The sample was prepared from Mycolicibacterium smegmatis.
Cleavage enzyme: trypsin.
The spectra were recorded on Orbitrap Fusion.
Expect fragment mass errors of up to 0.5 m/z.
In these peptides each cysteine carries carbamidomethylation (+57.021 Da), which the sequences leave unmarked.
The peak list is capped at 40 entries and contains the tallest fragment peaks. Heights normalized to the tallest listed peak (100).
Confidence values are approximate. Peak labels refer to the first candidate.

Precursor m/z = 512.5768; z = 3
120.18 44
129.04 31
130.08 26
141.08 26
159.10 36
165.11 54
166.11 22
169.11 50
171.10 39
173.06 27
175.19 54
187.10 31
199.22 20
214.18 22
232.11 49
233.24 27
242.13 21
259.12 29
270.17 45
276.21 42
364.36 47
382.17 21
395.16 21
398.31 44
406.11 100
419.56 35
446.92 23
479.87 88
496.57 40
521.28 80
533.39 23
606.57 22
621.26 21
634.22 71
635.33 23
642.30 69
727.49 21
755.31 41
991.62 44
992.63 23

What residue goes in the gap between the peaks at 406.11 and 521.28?
The step is 115.17; aspartate (D) has residue mass 115.03 and matches it.

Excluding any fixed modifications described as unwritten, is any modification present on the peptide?
Yes. Reportable: oxidation on M7.

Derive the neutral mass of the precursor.
1534.709 Da = 3 × (m/z − 1.00728).

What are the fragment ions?
* 406.11 = y4
* 521.28 = y5
* 634.22 = y6
* 642.30 = b5
* 175.19 = y1
* 398.31 = b3
* 120.18 = imm(F)
* 755.31 = b6
* 635.33 = y6 iso1
* 382.17 = y7-18(2+)

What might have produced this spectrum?
1. FIHDELM[Oxidation]LDGSSR | 99%